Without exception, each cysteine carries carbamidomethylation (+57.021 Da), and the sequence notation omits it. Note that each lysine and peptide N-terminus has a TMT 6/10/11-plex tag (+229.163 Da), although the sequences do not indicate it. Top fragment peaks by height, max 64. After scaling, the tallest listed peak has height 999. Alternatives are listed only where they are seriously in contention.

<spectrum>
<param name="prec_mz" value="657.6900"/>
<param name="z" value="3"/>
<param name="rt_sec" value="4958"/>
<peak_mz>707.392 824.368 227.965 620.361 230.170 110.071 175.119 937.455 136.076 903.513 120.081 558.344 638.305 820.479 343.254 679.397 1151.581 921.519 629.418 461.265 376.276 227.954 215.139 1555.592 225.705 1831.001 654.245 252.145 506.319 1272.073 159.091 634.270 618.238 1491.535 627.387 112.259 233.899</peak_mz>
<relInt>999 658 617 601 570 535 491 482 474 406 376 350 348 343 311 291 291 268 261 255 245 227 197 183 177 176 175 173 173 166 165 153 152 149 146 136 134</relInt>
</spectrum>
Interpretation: LYNSITLLGEYYHR (0.99)
Modified residues: only the fixed ones; Theoretical neutral mass: 1970.0465 Da; Precursor mass error: +0.9 ppm; Explained intensity: 63%; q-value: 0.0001; Taxon: Drosophila melanogaster; Observed mass: 1970.048 Da; Order not fixed by the main ion series: G9-E10, Y11-H13
Labelled peaks: [(110.071, "Imm-H"), (136.076, "Imm-Y"), (175.119, "y1"), (215.139, "internal-IT"), (230.170, "tag ion"), (343.254, "b1"), (506.319, "b2"), (620.361, "b3"), (638.305, "y4"), (679.397, "a4"), (707.392, "b4"), (820.479, "b5"), (824.368, "y6"), (903.513, "b6-H2O"), (921.519, "b6"), (937.455, "y7"), (1151.581, "y9")]

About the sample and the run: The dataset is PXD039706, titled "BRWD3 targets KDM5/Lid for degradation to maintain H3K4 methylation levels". The sample was sourced from Drosophila melanogaster. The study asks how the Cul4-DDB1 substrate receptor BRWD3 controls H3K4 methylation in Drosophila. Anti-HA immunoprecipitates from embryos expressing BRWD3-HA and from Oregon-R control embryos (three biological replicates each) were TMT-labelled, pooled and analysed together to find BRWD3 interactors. Sample details: material: embryos; time: 18-24 h after egg laying; extract: anti-HA immunoprecipitation; mixed conditions: BRWD3-HA IP and Oregon-R control IP, 3 replicates each. Proteins were digested with trypsin. The fragmentation method was HCD, and the measurements were made on Orbitrap Fusion.